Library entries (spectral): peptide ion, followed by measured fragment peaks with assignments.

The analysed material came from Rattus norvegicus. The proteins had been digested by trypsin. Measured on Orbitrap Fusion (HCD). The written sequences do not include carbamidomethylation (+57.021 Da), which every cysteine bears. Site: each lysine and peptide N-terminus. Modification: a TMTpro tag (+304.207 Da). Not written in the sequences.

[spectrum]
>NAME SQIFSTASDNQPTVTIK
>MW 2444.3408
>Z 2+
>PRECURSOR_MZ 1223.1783
"mass/charge","RelativeIntensity","Annotation"
"138.055","5",""
"173.150","3",""
"173.498","14",""
"173.503","7",""
"179.170","2",""
"179.715","2",""
"181.097","4","int PT-H2O"
"194.384","2",""
"199.108","5","int PT"
"204.087","3",""
"230.170","25",""
"232.177","6",""
"233.165","2",""
"233.180","15",""
"243.109","5","int NQ"
"270.181","2",""
"280.165","2","int PTV-H2O"
"298.176","4","int PTV"
"305.214","25","whole tag"
"317.109","3","int SDN"
"334.136","2",""
"364.251","5","a1"
"374.235","3",""
"381.213","10",""
"388.288","6",""
"390.732","5",""
"392.247","31","b1"
"398.131","2",""
"399.224","6","int PTVT"
"409.273","3",""
"445.168","3","int SDNQ"
"450.315","2",""
"451.320","100","y1"
"466.761","3",""
"490.292","3",""
"492.310","10","a2"
"502.294","9","b2-H2O"
"511.286","5",""
"520.305","61","b2"
"535.353","2",""
"548.371","2",""
"564.404","33","y2"
"602.270","2",""
"605.394","20","a3"
"615.378","2","b3-H2O"
"616.728","2",""
"617.253","2",""
"621.508","2",""
"624.332","3",""
"633.389","59","b3"
"647.441","3","y3-H2O"
"665.451","73","y3"
"674.254","2",""
"742.336","2",""
"742.372","5",""
"742.872","5",""
"752.461","6","a4"
"764.519","11","y4"
"775.498","6",""
"780.457","41","b4"
"794.434","2",""
"807.500","2",""
"825.423","4",""
"839.495","3","a5"
"849.477","7","b5-H2O"
"865.567","3","y5"
"867.489","14","b5"
"881.473","2",""
"918.592","3",""
"944.612","3","y6-H2O"
"950.525","12","b6-H2O"
"952.012","4",""
"962.620","41","y6"
"968.536","10","b6"
"1021.562","8","b7-H2O"
"1039.572","11","b7"
"1073.652","4","y7-NH3"
"1109.600","2",""
"1126.608","4","b8"
"1127.609","5","b8 isotope"
"1127.758","4",""
"1157.787","2",""
"1205.730","3",""
"1215.164","6",""
"1241.631","11","b9"
"1338.661","3","b10-NH3"
"1355.679","6","b10"
"1356.677","9","b10 isotope"
"1372.700","3",""
"1407.782","3",""
"1439.738","3",""
"1456.740","3",""
"1466.725","4",""
"1478.822","3",""
"1483.733","8","b11"
"1484.737","10","b11 isotope"
"1585.697","2",""
"1624.819","2",""
"1665.891","2","y13"
"1763.886","2","b14-NH3"
ID confidence: 0.99

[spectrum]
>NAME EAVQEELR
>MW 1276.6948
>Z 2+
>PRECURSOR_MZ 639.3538
"mass/charge","RelativeIntensity","Annotation"
"156.113","5",""
"158.092","15","y1-NH3"
"173.499","15",""
"175.119","59","y1"
"228.154","3",""
"230.170","23",""
"232.177","4",""
"233.180","11",""
"241.082","9",""
"248.193","5",""
"258.108","10",""
"259.092","7",""
"271.176","11","y2-NH3"
"278.169","4",""
"281.027","3",""
"288.203","81","y2"
"298.118","6",""
"299.171","3","int AVQ"
"302.685","4",""
"305.214","14","whole tag"
"308.211","5",""
"311.077","3",""
"319.222","29",""
"320.225","50",""
"322.241","9",""
"323.225","3",""
"354.155","4",""
"355.139","4",""
"357.177","3","int VQE"
"362.236","6",""
"364.252","6",""
"366.714","4",""
"370.124","5",""
"370.150","3",""
"372.166","13",""
"374.236","7",""
"382.208","5",""
"387.151","9","int QEE"
"388.160","4",""
"388.289","3",""
"390.231","10",""
"392.246","9",""
"394.150","4",""
"400.161","8",""
"406.262","8","a1"
"412.161","19",""
"417.245","19","y3"
"428.155","4",""
"428.214","4","int AVQE"
"434.257","24","b1"
"438.140","15",""
"440.155","25",""
"451.320","8",""
"466.269","4",""
"477.299","3","a2"
"493.310","5",""
"500.234","3","int QEEL"
"505.294","32","b2"
"521.305","4",""
"529.218","10",""
"537.299","5",""
"546.288","6","y4"
"549.325","6",""
"550.328","7",""
"551.329","8",""
"561.325","5",""
"562.328","9",""
"563.299","3",""
"564.334","12",""
"576.367","5","a3"
"593.311","4",""
"596.336","5",""
"604.362","37","b3"
"633.351","3",""
"657.320","6","y5-NH3"
"674.345","7","y5"
"732.421","19","b4"
"773.416","5","y6"
"844.451","33","y7"
"861.463","18","b5"
"962.509","5","a6"
"973.488","4","b6-NH3"
"990.505","21","b6"
"1045.527","5",""
"1048.539","7",""
"1099.541","8",""
"1100.542","12",""
"1102.545","5",""
"1103.552","10",""
"1105.558","16",""
"1116.565","46",""
"1117.565","81",""
"1120.576","54",""
"1121.578","66",""
"1122.584","100",""
"1145.561","5",""
"1146.561","5",""
"1148.572","6",""
"1150.577","5",""
"1151.583","5",""
ID confidence: 0.99

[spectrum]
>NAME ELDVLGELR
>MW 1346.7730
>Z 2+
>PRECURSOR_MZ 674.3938
"mass/charge","RelativeIntensity","Annotation"
"120.081","19",""
"136.076","4",""
"156.113","6",""
"158.092","9","y1-NH3"
"173.501","20",""
"175.119","62","y1"
"177.087","4",""
"187.071","5",""
"199.108","6",""
"227.103","19",""
"230.077","3",""
"230.170","31",""
"232.177","7",""
"233.180","14",""
"235.119","5",""
"271.176","20","y2-NH3"
"272.172","8",""
"288.203","100","y2"
"300.155","6","int LGE"
"303.693","4",""
"305.214","18","whole tag"
"323.225","8",""
"328.187","4","int LDV"
"355.161","28",""
"365.730","6",""
"379.722","4",""
"391.746","9",""
"399.224","4","int VLGE"
"406.262","9","a1"
"414.278","3",""
"416.238","11",""
"418.298","6",""
"420.242","4",""
"434.257","41","b1"
"437.763","4",""
"439.230","6",""
"442.273","6",""
"451.320","25",""
"457.241","7","y4-NH3"
"457.284","4",""
"468.245","9",""
"474.267","9","y4"
"505.329","6",""
"508.341","18",""
"515.288","10",""
"519.346","6","a2"
"522.357","8",""
"529.285","8",""
"529.788","8",""
"537.798","5",""
"547.341","33","b2"
"553.332","5",""
"570.324","5","y5-NH3"
"579.319","3",""
"579.819","4",""
"587.351","11","y5"
"593.315","16",""
"593.394","4",""
"606.379","5",""
"609.389","26",""
"622.341","5",""
"634.373","4","a3"
"662.368","67","b3"
"666.415","13",""
"686.419","100","y6"
"694.409","37",""
"722.473","14",""
"733.441","6","a4"
"761.436","31","b4"
"776.447","12",""
"784.419","7","y7-NH3"
"794.458","10",""
"801.446","15","y7"
"803.473","9",""
"831.468","14",""
"835.558","4",""
"874.521","17","b5"
"907.541","6",""
"914.530","26","y8"
"931.542","13","b6"
"1032.588","6","a7"
"1043.573","4",""
"1060.583","19","b7"
"1115.607","5",""
"1116.612","6",""
"1118.618","8",""
"1169.620","10",""
"1170.621","14",""
"1172.634","5",""
"1173.632","11",""
"1175.639","13",""
"1186.644","30",""
"1187.643","71",""
"1190.654","43",""
"1191.657","51",""
"1192.662","72",""
"1216.643","5",""
"1218.654","4",""
"1219.651","5",""
"1221.661","7",""
ID confidence: 0.99

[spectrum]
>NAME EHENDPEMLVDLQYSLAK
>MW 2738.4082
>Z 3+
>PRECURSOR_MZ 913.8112
"mass/charge","RelativeIntensity","Annotation"
"120.081","3",""
"136.076","4","immonium Y"
"156.077","2",""
"158.092","2",""
"173.150","2",""
"173.501","17",""
"175.119","8",""
"201.124","4","int SL"
"227.103","8","int PE"
"230.170","11",""
"233.180","5",""
"242.150","4","int LQ"
"245.131","3","int ML"
"248.194","6",""
"251.204","3",""
"264.134","3","int QY-CO"
"288.204","3",""
"292.129","2","int QY"
"293.667","2",""
"300.155","2",""
"305.215","12","whole tag"
"323.225","4",""
"328.150","4",""
"328.187","4","int LVD"
"342.130","2","int DPE"
"348.257","76",""
"350.682","4","b3++"
"357.177","3","int DLQ"
"358.143","14","int PEM"
"366.267","7",""
"388.288","5",""
"390.304","3",""
"392.247","3",""
"404.283","3",""
"407.705","6","b4++"
"418.298","4",""
"420.242","2",""
"428.224","2",""
"434.257","9","b1"
"441.234","2",""
"443.232","2",""
"446.234","7",""
"451.320","46","y1"
"456.212","3","b5-H2O++"
"456.704","3","b5-NH3++"
"457.207","3",""
"465.218","41","b5++"
"471.227","6","int PEML"
"473.171","2","int DPEM"
"496.180","2","int HEND"
"508.341","3",""
"510.256","4",""
"513.744","9","b6++"
"522.357","40","y2"
"539.331","3",""
"555.262","3",""
"563.767","2",""
"564.269","14",""
"569.260","3","b7-H2O++"
"569.752","6","b7-NH3++"
"571.316","6","b2"
"577.764","3",""
"578.266","100","b7++"
"585.034","2",""
"606.289","3",""
"609.324","2",""
"629.789","8",""
"634.783","2","b8-H2O++"
"635.278","5","b8-NH3++"
"635.441","13","y3"
"643.786","44","b8++"
"644.319","2",""
"676.404","2",""
"685.322","2","int PEMLVD"
"686.329","6",""
"686.456","14",""
"689.365","2",""
"700.328","16","b9++"
"700.359","6","b3"
"704.464","3","y4-H2O"
"722.473","24","y4"
"749.862","6","b10++"
"798.867","3","b11-NH3++"
"807.375","18","b11++"
"807.498","2",""
"807.877","23","b11++ isotope"
"814.402","7","b4"
"862.531","3",""
"878.482","3",""
"885.536","14","y5"
"896.496","6",""
"929.428","40","b5"
"996.572","3","y6-NH3"
"1013.594","2","y6"
"1057.371","2",""
"1155.525","6","b7"
"1241.704","3","y8"
"1286.567","6","b8"
"1372.650","2",""
"1882.239","2",""
ID confidence: 0.99